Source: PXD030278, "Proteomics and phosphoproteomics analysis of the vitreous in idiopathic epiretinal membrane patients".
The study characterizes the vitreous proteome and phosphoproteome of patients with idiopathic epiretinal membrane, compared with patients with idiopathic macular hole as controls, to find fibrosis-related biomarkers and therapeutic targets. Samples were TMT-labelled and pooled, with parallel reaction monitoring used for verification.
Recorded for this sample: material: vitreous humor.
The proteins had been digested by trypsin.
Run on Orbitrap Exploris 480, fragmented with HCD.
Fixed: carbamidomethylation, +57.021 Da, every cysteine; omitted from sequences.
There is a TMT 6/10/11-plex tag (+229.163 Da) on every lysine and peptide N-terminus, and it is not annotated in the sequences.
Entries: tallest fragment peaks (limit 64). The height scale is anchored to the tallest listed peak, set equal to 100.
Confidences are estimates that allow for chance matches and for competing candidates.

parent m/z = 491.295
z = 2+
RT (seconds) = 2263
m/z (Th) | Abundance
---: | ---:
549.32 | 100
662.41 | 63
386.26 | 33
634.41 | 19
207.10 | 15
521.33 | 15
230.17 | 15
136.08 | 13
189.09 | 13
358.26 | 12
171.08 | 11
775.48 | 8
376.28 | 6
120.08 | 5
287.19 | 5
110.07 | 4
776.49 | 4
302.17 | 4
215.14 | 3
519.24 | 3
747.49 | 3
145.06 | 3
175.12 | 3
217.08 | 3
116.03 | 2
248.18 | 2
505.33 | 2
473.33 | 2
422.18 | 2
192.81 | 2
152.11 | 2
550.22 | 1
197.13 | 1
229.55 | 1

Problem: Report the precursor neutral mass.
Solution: 980.575 Da, the result of (m/z minus 1.00728) times 2.

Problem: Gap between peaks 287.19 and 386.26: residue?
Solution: A gap of 99.07 fits valine (V), residue mass 99.07.

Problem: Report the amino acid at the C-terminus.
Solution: Serine, written S.

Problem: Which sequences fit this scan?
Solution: GVYLLTS 0.95

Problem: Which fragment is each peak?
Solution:
y(2) 207.10
b(1) 287.19
b(2) 386.26
b(3) 549.32
b(4) 662.41
y(2)-H2O 189.09
y(3)-H2O 302.17
a(2) 358.26
a(3) 521.33
a(4) 634.41
LT-H2O internal 197.13
LT internal 215.14
imm(Y) 136.08
tag ion 230.17

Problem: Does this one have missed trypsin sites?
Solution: None were missed.

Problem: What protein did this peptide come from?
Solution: Retinol-binding protein 3 (RBP3, P10745), residues 536 to 542; number of other genes with the same peptide: 1.

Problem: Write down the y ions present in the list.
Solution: y2.